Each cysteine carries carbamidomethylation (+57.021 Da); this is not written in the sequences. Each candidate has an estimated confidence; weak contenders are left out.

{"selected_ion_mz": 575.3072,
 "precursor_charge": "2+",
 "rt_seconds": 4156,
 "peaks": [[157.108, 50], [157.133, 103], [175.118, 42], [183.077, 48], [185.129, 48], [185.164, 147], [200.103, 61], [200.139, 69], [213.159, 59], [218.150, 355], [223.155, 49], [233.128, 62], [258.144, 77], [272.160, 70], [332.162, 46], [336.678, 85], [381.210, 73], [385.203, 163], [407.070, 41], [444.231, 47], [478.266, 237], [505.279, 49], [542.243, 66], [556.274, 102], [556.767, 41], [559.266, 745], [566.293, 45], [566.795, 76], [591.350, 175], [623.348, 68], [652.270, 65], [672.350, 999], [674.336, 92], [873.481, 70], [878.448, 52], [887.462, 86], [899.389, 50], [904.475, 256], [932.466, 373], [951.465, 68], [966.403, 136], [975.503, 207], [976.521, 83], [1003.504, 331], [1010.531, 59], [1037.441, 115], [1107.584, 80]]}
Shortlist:
- RGVMDLPYAK: 99%
Monoisotopic mass: 1148.6012 Da | Precursor mass error: -1.2 ppm | Intensity explained: 66% | Bond coverage: 5 of 9 | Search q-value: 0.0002 | Protein: Ferredoxin oxidoreductase beta subunit (forB1, O67255) | Location: 34-43 | Order not shown by the fragments: R1-D5
Peak identities: 200.139 -> y2-H2O+, 218.150 -> y2+, 332.162 -> internal-PYA, 336.678 -> b6++, 381.210 -> y3+, 385.203 -> b7++, 478.266 -> y4+, 542.243 -> b5-NH3+, 559.266 -> b5+, 566.795 -> parent-NH3++, 591.350 -> y5+, 672.350 -> b6+, 904.475 -> a8+, 932.466 -> b8+, 975.503 -> y9-H2O+, 1003.504 -> b9+

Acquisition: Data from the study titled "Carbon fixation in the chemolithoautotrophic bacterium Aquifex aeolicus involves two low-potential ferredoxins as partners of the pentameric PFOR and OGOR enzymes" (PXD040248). Biological source: Aquifex aeolicus. Experimental condition: strain: VF5; material: cells; medium: SME mineral medium with H2/CO2 and thiosulfate; time: late exponential phase; extract: soluble fraction. The enzyme used for digestion was trypsin. Note that the data were acquired on Q Exactive with HCD fragmentation.